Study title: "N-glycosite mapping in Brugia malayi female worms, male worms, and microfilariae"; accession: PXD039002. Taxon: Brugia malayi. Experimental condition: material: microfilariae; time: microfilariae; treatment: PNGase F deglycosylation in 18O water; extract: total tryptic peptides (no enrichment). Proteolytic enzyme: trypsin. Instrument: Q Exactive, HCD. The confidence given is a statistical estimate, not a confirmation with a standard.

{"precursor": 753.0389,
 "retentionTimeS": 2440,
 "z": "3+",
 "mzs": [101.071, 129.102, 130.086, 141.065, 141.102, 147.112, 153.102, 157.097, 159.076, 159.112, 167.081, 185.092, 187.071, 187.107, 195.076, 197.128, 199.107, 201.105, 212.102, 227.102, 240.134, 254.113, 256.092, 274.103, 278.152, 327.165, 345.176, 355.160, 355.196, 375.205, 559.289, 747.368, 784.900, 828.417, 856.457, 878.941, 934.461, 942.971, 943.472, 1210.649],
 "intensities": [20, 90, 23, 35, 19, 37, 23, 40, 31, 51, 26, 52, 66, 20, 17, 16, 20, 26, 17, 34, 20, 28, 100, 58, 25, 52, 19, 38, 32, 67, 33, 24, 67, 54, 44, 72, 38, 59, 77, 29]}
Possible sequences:
1. ADSVQTSPSSSPEKPVTPSPMK: 0.99
Mods: none
Calculated monoisotopic mass: 2256.0944 Da
Cleavages seen: 12 of 21
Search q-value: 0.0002
Stretches of unproven order: A1-D2, P8-S11, P12-K14, P15-T17, P18-S19
Fragment assignments: [(101.071, "immonium Q"), (129.102, "y_1-H2O"), (130.086, "y_1-NH3"), (147.112, "y_1"), (157.097, "SP-CO internal"), (159.076, "a_2"), (159.112, "SV-CO internal"), (167.081, "SP-H2O internal"), (185.092, "SP internal"), (187.071, "b_2"), (187.107, "SV internal"), (197.128, "PV internal"), (199.107, "TP internal"), (227.102, "PE internal"), (256.092, "b_3-H2O"), (274.103, "b_3"), (278.152, "y_2"), (355.160, "b_4-H2O"), (355.196, "PEK internal"), (375.205, "y_3"), (559.289, "y_5"), (747.368, "parent-NH3 3+"), (784.900, "y_15 2+"), (828.417, "y_16 2+"), (856.457, "y_8"), (878.941, "y_17 2+"), (934.461, "y_18-NH3 2+"), (942.971, "y_18 2+"), (943.472, "y_18 2+ isotope"), (1210.649, "y_11")]